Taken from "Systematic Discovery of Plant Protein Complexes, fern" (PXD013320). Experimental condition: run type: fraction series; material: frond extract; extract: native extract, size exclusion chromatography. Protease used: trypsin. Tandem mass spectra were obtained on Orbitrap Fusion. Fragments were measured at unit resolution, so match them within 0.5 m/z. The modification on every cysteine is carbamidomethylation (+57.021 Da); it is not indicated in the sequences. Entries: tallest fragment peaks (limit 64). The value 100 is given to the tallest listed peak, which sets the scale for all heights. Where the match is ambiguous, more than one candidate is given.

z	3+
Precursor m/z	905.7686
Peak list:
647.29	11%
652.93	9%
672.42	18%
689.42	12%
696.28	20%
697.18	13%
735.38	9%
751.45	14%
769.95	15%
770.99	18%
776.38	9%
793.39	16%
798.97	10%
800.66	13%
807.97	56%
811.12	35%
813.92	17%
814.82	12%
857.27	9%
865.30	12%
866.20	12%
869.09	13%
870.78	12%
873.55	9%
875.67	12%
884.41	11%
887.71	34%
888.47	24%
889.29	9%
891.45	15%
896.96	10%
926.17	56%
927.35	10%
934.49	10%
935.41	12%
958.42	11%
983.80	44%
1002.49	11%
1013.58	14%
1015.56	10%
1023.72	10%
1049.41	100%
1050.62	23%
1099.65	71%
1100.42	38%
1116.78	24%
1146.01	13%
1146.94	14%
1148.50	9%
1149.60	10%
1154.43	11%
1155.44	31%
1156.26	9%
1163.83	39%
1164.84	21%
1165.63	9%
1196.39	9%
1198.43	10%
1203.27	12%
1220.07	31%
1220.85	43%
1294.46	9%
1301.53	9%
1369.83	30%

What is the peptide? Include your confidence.
LYIQTMDPADENKFDFDPLDVTK (99%)

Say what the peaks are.
y9 1049.41, y19(2+) 1099.65, y16(2+) 926.17, y17(2+) 983.80, y20(2+) 1163.83, y21(2+) 1220.07, b12(2+) 696.28, y6 672.42, b15(2+) 891.45, b7 865.30, y8 934.49, b9-H2O 1015.56, y10 1196.39, b10 1148.50, y22(2+) 1301.53

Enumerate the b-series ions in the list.
b7, b10, b12 and b15.